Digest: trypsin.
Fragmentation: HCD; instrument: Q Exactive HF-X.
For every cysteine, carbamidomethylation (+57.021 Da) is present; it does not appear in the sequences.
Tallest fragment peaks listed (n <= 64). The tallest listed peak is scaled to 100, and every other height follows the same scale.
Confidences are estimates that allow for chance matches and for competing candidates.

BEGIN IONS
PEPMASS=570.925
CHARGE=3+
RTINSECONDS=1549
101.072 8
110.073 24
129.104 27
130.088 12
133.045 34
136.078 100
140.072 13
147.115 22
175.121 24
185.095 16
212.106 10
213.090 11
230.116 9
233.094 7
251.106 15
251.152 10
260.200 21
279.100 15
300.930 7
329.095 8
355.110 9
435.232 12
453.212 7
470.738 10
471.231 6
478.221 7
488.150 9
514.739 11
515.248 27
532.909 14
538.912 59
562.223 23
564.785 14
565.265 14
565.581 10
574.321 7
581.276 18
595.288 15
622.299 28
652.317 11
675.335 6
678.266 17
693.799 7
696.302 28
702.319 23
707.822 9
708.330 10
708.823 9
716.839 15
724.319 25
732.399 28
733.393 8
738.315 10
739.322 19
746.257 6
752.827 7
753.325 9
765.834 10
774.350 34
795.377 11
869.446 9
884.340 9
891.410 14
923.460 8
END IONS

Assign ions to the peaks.
175.121 [y1 +R], 453.212 [y3 +YD], 581.276 [y4 +Q], 696.302 [y5 +D], 795.377 [y6 +V], 923.460 [y7 +K], 595.288 [y9(2+) +HE], 652.317 [y10(2+) +N], 716.839 [y11(2+) +E], 774.350 [y12(2+) +D], 279.100 [b2 +YD], 707.822 [y11-H2O(2+)], 708.330 [y11-NH3(2+)], 765.834 [y12-NH3(2+)], 702.319 [b11-H2O(2+)], 251.106 [a2], 101.072 [imm(Q)], 110.073 [imm(H)], 136.078 [imm(Y)]

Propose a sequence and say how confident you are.
1. YDENHEKVDQYDR (99%)

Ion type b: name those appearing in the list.
b2.